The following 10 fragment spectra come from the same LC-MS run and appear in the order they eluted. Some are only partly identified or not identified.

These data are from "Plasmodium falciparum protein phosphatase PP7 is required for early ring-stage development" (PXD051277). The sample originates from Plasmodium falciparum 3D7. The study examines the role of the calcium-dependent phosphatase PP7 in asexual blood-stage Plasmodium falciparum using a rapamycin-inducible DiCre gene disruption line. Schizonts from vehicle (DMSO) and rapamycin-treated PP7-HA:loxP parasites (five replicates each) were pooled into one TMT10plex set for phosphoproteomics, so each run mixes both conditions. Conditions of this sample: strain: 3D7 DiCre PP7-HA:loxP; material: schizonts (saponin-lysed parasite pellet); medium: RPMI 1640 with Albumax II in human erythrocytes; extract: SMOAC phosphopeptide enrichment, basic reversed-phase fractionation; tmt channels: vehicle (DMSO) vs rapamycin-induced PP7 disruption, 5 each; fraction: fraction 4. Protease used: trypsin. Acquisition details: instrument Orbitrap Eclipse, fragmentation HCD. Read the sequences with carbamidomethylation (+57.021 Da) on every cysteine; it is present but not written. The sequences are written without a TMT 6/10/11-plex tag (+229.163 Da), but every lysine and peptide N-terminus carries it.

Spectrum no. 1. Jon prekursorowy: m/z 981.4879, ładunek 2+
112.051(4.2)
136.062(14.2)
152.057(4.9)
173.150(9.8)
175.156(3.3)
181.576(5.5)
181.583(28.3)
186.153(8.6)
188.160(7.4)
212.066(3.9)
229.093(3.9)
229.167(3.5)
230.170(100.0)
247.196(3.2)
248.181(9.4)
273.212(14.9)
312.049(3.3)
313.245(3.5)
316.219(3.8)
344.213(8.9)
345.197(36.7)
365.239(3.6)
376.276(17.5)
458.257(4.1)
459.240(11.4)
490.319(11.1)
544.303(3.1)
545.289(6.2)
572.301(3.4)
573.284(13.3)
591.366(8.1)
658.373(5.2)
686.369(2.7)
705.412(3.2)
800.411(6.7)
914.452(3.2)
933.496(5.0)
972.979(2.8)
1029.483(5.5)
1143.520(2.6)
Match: N(deam)NNINNDNNNTNK, low; NN(deam)NINNDNNNTNK, very low; NNN(deam)INNDNNNTNK, very low
The peaks do not settle the modification site.
Species: Plasmodium falciparum | Observed mass: 1960.961 Da
What each peak is, assuming the first: 376.276: y1; 490.319: y2; 591.366: y3; 705.412: y4; 933.496: y6; 345.197: b1; 459.240: b2; 573.284: b3; 686.369: b4; 800.411: b5; 914.452: b6; 1029.483: b7; 1143.520: b8; 545.289: a3; 658.373: a4; 972.979: precursor-NH3 2+; 230.170: intact tag

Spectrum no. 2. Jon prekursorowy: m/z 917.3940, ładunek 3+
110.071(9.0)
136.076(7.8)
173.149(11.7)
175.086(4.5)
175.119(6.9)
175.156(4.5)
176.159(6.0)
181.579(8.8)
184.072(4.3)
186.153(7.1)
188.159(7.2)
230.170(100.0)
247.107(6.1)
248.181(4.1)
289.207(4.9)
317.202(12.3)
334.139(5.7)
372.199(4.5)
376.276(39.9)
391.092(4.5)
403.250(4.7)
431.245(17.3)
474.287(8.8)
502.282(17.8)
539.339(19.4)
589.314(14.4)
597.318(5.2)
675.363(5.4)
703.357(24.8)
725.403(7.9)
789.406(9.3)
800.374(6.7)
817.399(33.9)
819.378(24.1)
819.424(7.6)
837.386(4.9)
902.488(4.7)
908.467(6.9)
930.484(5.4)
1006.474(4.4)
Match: SNASNNICDDM(ox)YNS(ph)NGEYK, high
Modified residues: oxidation on M11 and phosphorylation on S14 | Calculated mass: 2749.1403 Da | Species: Plasmodium falciparum | Observed mass: 2749.160 Da
What each peak is: 376.276: y1; 539.339: y2; 725.403: y4; 317.202: b1; 431.245: b2; 502.282: b3; 589.314: b4; 703.357: b5; 817.399: b6; 930.484: b7; 908.467: y6-H3PO4; 800.374: b6-NH3; 289.207: a1; 403.250: a2; 474.287: a3; 675.363: a5; 789.406: a6; 902.488: a7; 391.092: int(CDD); 136.076: Y immonium; 230.170: intact tag

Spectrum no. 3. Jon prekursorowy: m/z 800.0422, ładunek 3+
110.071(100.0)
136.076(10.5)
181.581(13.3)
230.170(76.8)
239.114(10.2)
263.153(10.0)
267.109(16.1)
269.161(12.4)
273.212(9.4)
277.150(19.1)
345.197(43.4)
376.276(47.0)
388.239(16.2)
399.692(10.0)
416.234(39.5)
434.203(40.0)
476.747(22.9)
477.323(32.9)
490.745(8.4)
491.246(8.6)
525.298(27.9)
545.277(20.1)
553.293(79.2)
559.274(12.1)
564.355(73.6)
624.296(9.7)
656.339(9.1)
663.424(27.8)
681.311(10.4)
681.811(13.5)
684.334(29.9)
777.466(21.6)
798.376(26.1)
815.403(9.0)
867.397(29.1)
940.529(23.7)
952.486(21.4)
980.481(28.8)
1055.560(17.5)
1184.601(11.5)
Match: DAHMNS(ph)LHENYNVSTK, high
Modified residues: phosphorylation on S6 | Calculated mass: 2397.1190 Da | Species: Plasmodium falciparum | Observed mass: 2397.105 Da
What each peak is: 376.276: y1; 477.323: y2; 564.355: y3; 663.424: y4; 777.466: y5; 940.529: y6; 345.197: b1; 416.234: b2; 553.293: b3; 277.150: b3 2+; 684.334: b4; 798.376: b5; 399.692: b5 2+; 867.397: b6-H3PO4; 434.203: b6-H3PO4 2+; 980.481: b7-H3PO4; 490.745: b7-H3PO4 2+; 559.274: b8-H3PO4 2+; 388.239: a2; 525.298: a3; 656.339: a4; 239.114: int(HE-CO); 267.109: int(HE); 110.071: H immonium; 136.076: Y immonium; 230.170: intact tag; 491.246: b7-H3PO4 2+ M+1

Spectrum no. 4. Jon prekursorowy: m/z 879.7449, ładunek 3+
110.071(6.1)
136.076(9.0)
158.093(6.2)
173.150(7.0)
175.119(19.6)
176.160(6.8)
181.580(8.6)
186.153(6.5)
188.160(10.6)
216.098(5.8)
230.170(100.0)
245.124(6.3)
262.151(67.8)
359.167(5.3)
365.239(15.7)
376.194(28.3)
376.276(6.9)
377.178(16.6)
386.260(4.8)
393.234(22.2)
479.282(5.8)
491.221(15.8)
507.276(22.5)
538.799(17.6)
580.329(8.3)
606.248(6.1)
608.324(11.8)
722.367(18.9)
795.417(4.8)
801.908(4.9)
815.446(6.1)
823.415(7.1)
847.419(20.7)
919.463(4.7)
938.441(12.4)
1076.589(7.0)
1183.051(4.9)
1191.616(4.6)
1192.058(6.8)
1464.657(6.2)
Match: YNTNTDS(ph)NNIDIKNDNSR selected as M+1, moderate
Observed mass: 2636.213 Da (M+1 peak)
What each peak is: 175.119: y1; 262.151: y2; 376.194: y3; 491.221: y4; 393.234: b1; 507.276: b2; 608.324: b3; 722.367: b4; 823.415: b5; 938.441: b6; 158.093: y1-NH3; 245.124: y2-NH3; 359.167: y3-NH3; 365.239: a1; 479.282: a2; 580.329: a3; 795.417: a5; 216.098: int(NT); 136.076: Y immonium; 230.170: intact tag

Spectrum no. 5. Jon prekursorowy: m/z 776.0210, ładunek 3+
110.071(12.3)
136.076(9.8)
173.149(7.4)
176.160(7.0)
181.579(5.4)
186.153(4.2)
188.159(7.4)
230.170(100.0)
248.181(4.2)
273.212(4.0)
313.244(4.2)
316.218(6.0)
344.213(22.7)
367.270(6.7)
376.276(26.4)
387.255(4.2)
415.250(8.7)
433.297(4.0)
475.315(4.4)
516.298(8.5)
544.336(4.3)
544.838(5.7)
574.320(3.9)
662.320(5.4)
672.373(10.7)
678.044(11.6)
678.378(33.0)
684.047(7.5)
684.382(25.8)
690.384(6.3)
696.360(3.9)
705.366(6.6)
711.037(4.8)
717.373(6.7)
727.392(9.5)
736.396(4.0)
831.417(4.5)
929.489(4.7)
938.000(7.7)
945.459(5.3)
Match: NATSNNNS(ph)S(ph)FS(ph)KK, very high
Modified residues: phosphorylation on S8, phosphorylation on S9 and phosphorylation on S11 | Calculated mass: 2325.0413 Da | Species: Plasmodium falciparum | Observed mass: 2325.041 Da
What each peak is: 376.276: y1; 367.270: y2 2+; 344.213: b1; 415.250: b2; 516.298: b3; 717.373: b5; 831.417: b6; 945.459: b7; 475.315: y4-H3PO4 2+; 316.218: a1; 387.255: a2; 230.170: intact tag

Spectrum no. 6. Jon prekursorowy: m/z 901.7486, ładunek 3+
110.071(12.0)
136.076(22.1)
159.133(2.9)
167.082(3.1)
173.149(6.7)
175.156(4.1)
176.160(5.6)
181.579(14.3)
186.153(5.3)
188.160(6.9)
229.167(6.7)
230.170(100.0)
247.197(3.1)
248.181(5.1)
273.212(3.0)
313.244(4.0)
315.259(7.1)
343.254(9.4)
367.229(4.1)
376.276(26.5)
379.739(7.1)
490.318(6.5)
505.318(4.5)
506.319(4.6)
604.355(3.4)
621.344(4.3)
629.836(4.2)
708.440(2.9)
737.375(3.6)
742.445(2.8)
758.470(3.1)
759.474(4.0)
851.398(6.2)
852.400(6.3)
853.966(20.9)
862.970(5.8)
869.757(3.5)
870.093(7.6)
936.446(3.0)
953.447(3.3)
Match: LYDDDTYYS(ph)PSGEEPREK selected as M+1, very low; LYDDDTYY(ph)SPSGEEPREK selected as M+1, very low; LYDDDTY(ph)YSPSGEEPREK selected as M+1, very low; LYDDDTYYSPS(ph)GEEPREK selected as M+1, very low
The peaks do not settle the modification site.
Observed mass: 2702.224 Da (M+1 peak)
What each peak is, assuming the first: 376.276: y1; 505.318: y2; 758.470: y4; 379.739: y4 2+; 343.254: b1; 506.319: b2; 621.344: b3; 851.398: b5; 315.259: a1; 136.076: Y immonium; 230.170: intact tag; 759.474: y4 M+1; 852.400: b5 M+1

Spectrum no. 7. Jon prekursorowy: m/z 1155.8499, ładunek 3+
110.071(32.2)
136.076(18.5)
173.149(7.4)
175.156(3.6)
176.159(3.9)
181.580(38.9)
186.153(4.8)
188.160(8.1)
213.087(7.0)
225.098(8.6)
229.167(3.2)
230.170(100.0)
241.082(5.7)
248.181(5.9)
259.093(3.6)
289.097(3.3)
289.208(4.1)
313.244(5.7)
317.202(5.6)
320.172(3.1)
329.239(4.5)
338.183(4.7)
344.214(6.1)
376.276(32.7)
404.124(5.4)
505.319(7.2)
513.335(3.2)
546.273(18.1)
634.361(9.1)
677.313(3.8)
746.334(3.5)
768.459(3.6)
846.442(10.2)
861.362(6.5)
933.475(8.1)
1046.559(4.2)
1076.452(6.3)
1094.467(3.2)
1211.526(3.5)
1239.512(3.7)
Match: SNDMS(ph)DTNYVCQDEIHSIISPDEEK selected as M+1, low; SNDMSDTNYVCQDEIHS(ph)IISPDEEK selected as M+1, very low; SNDMSDT(ph)NYVCQDEIHSIISPDEEK selected as M+1, very low; SNDMSDTNY(ph)VCQDEIHSIISPDEEK selected as M+1, very low
The peaks do not settle the modification site.
Species: Plasmodium falciparum | Observed mass: 3464.528 Da (M+1 peak)
What each peak is, assuming the first: 376.276: y1; 505.319: y2; 634.361: y3; 846.442: y5; 933.475: y6; 1046.559: y7; 317.202: b1; 546.273: b3; 677.313: b4; 746.334: b5-H3PO4; 861.362: b6-H3PO4; 1076.452: b8-H3PO4; 1239.512: b9-H3PO4; 289.208: a1; 213.087: int(PD); 225.098: int(HS); 241.082: int(EE-H2O); 259.093: int(EE); 289.097: int(CQ); 320.172: int(IHS-H2O); 338.183: int(IHS); 404.124: int(CQD); 110.071: H immonium; 136.076: Y immonium; 230.170: intact tag

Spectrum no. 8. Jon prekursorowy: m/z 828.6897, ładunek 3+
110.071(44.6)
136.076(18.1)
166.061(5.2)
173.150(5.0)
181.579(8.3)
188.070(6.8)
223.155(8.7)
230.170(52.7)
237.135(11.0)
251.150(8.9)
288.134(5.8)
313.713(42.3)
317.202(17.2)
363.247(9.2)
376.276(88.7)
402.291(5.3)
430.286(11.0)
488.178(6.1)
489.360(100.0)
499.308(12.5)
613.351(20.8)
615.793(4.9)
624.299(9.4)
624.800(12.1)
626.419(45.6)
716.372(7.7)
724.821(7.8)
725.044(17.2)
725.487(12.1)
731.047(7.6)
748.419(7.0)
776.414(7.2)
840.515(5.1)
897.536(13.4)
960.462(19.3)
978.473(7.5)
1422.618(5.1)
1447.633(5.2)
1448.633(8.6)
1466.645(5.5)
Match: SLS(ph)NYSDT(ph)S(ph)YGDVHLK, low; SLS(ph)NYSDTS(ph)Y(ph)GDVHLK, very low; SLS(ph)NYSDT(ph)SY(ph)GDVHLK, very low; SLS(ph)NYS(ph)DT(ph)SYGDVHLK, very low
The peaks do not settle the modification site.
Species: Plasmodium falciparum | Observed mass: 2483.047 Da
What each peak is, assuming the first: 376.276: y1; 489.360: y2; 626.419: y3; 313.713: y3 2+; 725.487: y4; 363.247: y4 2+; 840.515: y5; 897.536: y6; 317.202: b1; 430.286: b2; 499.308: b3-H3PO4; 613.351: b4-H3PO4; 776.414: b5-H3PO4; 978.473: b7-H3PO4; 402.291: a2; 223.155: int(HL-CO); 237.135: int(VH); 251.150: int(HL); 110.071: H immonium; 136.076: Y immonium; 230.170: intact tag

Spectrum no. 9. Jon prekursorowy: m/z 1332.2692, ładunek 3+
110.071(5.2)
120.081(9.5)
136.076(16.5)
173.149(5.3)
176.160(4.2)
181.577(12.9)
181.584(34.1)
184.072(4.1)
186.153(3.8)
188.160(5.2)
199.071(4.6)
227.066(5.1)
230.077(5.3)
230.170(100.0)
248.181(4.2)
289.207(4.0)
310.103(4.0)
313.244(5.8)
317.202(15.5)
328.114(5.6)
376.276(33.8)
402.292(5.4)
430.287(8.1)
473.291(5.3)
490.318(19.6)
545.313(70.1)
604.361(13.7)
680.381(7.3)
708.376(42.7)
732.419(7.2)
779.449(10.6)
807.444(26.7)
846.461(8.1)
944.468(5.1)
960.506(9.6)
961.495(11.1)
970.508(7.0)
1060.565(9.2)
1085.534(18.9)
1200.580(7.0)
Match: SIDYVYDNT(ph)SNDNNYFTDEELLVN(deam)NQNNK, moderate; SIDYVYDN(deam)T(ph)SNDNNYFTDEELLVNNQNNK, very low
Observed mass: 3993.786 Da
What each peak is, assuming the first: 376.276: y1; 490.318: y2; 604.361: y3; 732.419: y4; 846.461: y5; 961.495: y6; 1060.565: y7; 317.202: b1; 430.287: b2; 545.313: b3; 708.376: b4; 807.444: b5; 970.508: b6; 1085.534: b7; 473.291: y2-NH3; 944.468: y6-NH3; 289.207: a1; 402.292: a2; 680.381: a4; 779.449: a5; 230.077: int(DN); 120.081: F immonium; 136.076: Y immonium; 230.170: intact tag

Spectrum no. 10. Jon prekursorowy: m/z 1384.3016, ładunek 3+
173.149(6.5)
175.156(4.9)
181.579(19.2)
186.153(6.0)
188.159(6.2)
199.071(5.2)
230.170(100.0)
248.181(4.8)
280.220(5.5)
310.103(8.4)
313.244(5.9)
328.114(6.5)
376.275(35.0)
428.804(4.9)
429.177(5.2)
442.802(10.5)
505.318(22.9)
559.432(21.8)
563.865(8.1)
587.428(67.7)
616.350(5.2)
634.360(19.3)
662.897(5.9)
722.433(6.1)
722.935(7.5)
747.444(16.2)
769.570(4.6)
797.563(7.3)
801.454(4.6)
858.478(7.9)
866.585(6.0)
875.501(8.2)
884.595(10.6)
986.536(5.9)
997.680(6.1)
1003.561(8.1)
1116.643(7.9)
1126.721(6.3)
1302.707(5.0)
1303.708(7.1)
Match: KPLSIEES(ph)FENS(ph)EESEES(ph)VADIQQLEEK, very low; KPLSIEES(ph)FENSEES(ph)EES(ph)VADIQQLEEK, very low; KPLSIEES(ph)FENS(ph)EES(ph)EESVADIQQLEEK, very low
The peaks do not settle the modification site.
Species: Plasmodium falciparum | Observed mass: 4149.883 Da
What each peak is, assuming the first: 376.275: y1; 505.318: y2; 634.360: y3; 747.444: y4; 875.501: y5; 1003.561: y6; 1116.643: y7; 1302.707: y9; 587.428: b1; 797.563: b3; 884.595: b4; 442.802: b4 2+; 997.680: b5; 1126.721: b6; 563.865: b6 2+; 616.350: y3-H2O; 858.478: y5-NH3; 986.536: y6-NH3; 866.585: b4-H2O; 662.897: b8-H3PO4 2+; 559.432: a1; 769.570: a3; 230.170: intact tag; 1303.708: y9 M+1